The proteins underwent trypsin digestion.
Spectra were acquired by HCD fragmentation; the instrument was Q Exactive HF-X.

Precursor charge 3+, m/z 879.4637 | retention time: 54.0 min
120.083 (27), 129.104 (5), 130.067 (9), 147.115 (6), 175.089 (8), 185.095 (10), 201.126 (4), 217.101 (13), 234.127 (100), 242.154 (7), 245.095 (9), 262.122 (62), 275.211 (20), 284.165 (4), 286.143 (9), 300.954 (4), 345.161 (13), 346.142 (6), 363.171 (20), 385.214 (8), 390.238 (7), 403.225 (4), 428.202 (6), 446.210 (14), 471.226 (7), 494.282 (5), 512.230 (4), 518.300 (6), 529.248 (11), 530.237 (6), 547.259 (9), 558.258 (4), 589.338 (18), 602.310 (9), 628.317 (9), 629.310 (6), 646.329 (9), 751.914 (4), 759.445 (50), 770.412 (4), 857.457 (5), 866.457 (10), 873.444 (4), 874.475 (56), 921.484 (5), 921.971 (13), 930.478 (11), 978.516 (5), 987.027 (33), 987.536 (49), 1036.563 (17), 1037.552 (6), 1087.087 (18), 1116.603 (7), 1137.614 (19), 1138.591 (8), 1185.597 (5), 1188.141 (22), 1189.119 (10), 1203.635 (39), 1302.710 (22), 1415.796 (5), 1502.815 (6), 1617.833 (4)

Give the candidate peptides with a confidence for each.
NFTTTVLQNDSIVSEIN[+0.9840]GIAQDKK
Assignment confidence: near certain

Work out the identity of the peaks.
234.127  a2
262.122  b2
874.475  y8
759.445  y7
987.536  y18^2 13C
1203.635  y11
987.027  y18^2
120.083  immonium F
1188.141  y22^2
1302.710  y12
275.211  y2
363.171  b3
1137.614  y21^2
1087.087  y20^2
589.338  y5
1036.563  y19^2
446.210  b4-18
921.971  y17-17^2
345.161  b3-18
930.478  y17^2
866.457  y16^2
547.259  b5-18
245.095  b2-17
286.143  int. IN[+0.9840]G
646.329  b6-18
242.154  int. LQ
390.238  y3
1116.603  y10
471.226  int. LQND
1502.815  y14
518.300  y4
147.115  y1
346.142  b3-17
921.484  y17-18^2
1415.796  y13
129.104  y1-18
857.457  y8-17
494.282  y9^2
978.516  y18-17^2
201.126  int. TV
751.914  y14^2
403.225  int. TTTV
1617.833  y15

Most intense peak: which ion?
Ion: a2. m/z: 234.127. Corresponds to the first 2 residues (NF), charge 1+, minus CO.

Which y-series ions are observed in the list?
y1, y2, y3, y4, y5, y7, y8, y9, y10, y11, y12, y13, y14, y15, y16, y17, y18, y19, y20, y21 and y22.